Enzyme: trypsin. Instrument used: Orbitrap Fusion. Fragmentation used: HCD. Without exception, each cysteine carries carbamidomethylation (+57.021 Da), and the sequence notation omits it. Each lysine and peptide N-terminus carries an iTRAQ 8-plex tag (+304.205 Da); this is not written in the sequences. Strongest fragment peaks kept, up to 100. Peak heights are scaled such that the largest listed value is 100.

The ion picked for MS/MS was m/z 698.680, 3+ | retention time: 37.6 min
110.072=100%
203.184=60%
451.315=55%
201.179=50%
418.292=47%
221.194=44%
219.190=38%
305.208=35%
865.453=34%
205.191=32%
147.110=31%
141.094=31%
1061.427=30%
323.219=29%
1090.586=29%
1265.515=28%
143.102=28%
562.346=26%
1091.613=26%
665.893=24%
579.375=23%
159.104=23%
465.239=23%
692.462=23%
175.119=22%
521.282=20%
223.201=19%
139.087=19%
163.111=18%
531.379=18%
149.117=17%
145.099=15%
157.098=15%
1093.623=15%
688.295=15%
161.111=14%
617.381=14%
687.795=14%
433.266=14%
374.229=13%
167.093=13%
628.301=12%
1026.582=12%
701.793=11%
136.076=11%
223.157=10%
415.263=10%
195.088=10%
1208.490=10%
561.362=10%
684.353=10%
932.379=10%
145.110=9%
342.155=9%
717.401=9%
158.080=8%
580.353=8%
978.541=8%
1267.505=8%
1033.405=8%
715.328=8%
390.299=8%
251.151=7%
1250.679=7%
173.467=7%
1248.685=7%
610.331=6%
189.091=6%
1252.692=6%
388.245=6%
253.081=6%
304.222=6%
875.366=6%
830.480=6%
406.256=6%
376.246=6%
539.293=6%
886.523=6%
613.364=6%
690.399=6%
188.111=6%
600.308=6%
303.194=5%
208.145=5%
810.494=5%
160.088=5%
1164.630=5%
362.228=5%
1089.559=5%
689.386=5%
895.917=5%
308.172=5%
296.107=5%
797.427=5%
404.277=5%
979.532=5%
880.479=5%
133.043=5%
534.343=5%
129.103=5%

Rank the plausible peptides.
CYSCGEFGHIQK (confidence 0.99)

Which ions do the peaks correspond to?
{"y1": 451.315, "y2": 579.375, "y3": 692.462, "y4++": 415.263, "y5": 886.523, "y8++": 610.331, "b1": 465.239, "b2": 628.301, "b3": 715.328, "b4": 875.366, "b5": 932.379, "b6": 1061.427, "b7": 1208.490, "b8": 1265.515, "b9++": 701.793, "y2-H2O": 561.362, "y2-NH3": 562.346, "a2": 600.308, "int. GHI": 308.172, "int. FGH": 342.155, "immonium H": 110.072, "immonium C(cam)": 133.043, "immonium Y": 136.076, "cleaved tag": 305.208}

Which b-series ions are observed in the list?
b1, b2, b3, b4, b5, b6, b7, b8 and b9.

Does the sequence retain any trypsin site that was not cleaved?
Zero missed sites.

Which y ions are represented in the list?
y1, y2, y3, y4, y5 and y8.